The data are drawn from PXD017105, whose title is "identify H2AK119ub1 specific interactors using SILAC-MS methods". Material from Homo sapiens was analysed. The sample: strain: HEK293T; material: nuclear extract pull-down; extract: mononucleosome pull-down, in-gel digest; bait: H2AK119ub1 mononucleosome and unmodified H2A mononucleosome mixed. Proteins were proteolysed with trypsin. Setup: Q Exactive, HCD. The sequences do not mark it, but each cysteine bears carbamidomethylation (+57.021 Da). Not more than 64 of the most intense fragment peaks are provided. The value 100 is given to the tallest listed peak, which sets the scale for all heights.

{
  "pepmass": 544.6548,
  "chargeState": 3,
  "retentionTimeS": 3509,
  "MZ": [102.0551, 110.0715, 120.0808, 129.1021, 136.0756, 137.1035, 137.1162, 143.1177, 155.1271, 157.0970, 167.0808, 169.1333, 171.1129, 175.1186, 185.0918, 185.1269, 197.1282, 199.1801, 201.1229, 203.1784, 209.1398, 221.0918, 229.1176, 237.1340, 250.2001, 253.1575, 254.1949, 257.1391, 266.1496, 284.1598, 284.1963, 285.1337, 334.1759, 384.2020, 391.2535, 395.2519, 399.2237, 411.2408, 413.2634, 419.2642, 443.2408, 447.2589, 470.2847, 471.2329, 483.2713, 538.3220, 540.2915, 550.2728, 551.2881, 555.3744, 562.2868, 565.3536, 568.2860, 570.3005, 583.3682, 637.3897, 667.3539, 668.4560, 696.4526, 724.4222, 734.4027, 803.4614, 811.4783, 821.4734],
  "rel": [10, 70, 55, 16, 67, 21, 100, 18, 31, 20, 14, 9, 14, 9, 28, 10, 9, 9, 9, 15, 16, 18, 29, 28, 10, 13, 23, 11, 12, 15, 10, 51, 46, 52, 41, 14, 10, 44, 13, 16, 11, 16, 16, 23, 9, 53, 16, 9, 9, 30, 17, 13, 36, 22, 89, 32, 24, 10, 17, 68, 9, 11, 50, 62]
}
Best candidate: K[+8.0142]LYGLLDPSVFHVK[+8.0142]
Reliability: confident
PTMs: a heavy SILAC label on K1 and a heavy SILAC label on K14
Formula: C66[13C]12H122N14[15N]4O19
Calculated monoisotopic mass: 1630.9418 Da
Precursor error: +0.5 ppm
Matched intensity: 86%
Cleavages seen: 12 of 13
Species: Homo sapiens
Residues the ladder does not order: K1-L2
Peak identities:
110.0715  H immonium
120.0808  F immonium
136.0756  Y immonium
137.1162  y1-H2O
143.1177  internal-GL-CO
155.1271  y1
157.0970  internal-PS-CO
167.0808  internal-PS-H2O
171.1129  internal-GL
185.0918  internal-PS
201.1229  internal-LD-CO
209.1398  internal-HV-CO
221.0918  internal-YG
229.1176  internal-LD
237.1340  internal-HV
250.2001  b2
254.1949  y2
257.1391  internal-FH-CO
266.1496  internal-PSV-H2O
284.1598  internal-PSV
284.1963  internal-GLL
285.1337  internal-FH
334.1759  internal-LYG
384.2020  internal-VFH
391.2535  y3
395.2519  b3-H2O
399.2237  internal-GLLD
411.2408  y7 2+
413.2634  b3
447.2589  internal-LYGL
470.2847  b4
471.2329  internal-SVFH
483.2713  internal-VFHV
538.3220  y4
555.3744  a5
565.3536  b5-H2O
568.2860  internal-PSVFH
583.3682  b5
637.3897  y5
667.3539  internal-PSVFHV
668.4560  a6
696.4526  b6
724.4222  y6
803.4614  y7-H2O
811.4783  b7
821.4734  y7